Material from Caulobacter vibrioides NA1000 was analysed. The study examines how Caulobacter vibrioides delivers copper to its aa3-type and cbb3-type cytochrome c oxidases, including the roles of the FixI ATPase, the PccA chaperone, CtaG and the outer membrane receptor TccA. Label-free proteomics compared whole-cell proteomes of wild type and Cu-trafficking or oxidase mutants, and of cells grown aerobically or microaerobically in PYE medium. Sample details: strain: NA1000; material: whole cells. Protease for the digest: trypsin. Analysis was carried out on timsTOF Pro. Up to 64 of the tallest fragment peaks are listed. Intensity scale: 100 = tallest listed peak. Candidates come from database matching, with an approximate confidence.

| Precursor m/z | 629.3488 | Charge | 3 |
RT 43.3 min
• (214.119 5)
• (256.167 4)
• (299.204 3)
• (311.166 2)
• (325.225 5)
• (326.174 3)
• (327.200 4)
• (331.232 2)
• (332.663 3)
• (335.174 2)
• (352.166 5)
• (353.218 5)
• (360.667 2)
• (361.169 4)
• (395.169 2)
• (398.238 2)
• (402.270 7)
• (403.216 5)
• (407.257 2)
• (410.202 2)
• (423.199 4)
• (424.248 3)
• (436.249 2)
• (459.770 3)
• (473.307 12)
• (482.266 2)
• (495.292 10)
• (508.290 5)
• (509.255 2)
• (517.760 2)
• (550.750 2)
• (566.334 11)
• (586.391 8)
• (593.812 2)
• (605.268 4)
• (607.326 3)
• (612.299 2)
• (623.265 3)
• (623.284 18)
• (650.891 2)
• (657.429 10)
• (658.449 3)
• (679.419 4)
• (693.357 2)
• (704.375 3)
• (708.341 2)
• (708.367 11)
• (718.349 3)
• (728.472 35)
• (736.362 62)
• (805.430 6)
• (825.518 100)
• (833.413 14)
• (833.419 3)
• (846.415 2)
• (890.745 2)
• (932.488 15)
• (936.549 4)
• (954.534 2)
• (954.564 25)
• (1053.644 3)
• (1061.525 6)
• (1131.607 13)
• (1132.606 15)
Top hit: EAHGLDLPVEPAALAAAIK
Match confidence: 99%
Molecular formula: C85H140N22O26
Share of listed intensity explained: 72%
Cleavages seen: 12 of 18
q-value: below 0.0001
Source protein: NAD(FAD)-utilizing dehydrogenase (CCNA_00674, A0A0H3C4C5)
Taxon: Caulobacter vibrioides
Observed mass: 1885.025 Da
Order taken from the database: E1-G4, L5-D6, A17-K19
Explained peaks:
214.119 internal AAA
256.167 internal AAL
327.200 internal AALA
331.232 y3
353.218 internal PAAL
395.169 b4
402.270 y4
423.199 internal HGLD
473.307 y5
495.292 internal PAALAA
586.391 y6
605.268 b6-H2O
623.284 b6
657.429 y7
708.367 a7
718.349 b7-H2O
728.472 y8
736.362 b7
825.518 y9
833.413 b8
932.488 b9
936.549 y10-H2O
954.564 y10
1053.644 y11
1061.525 b10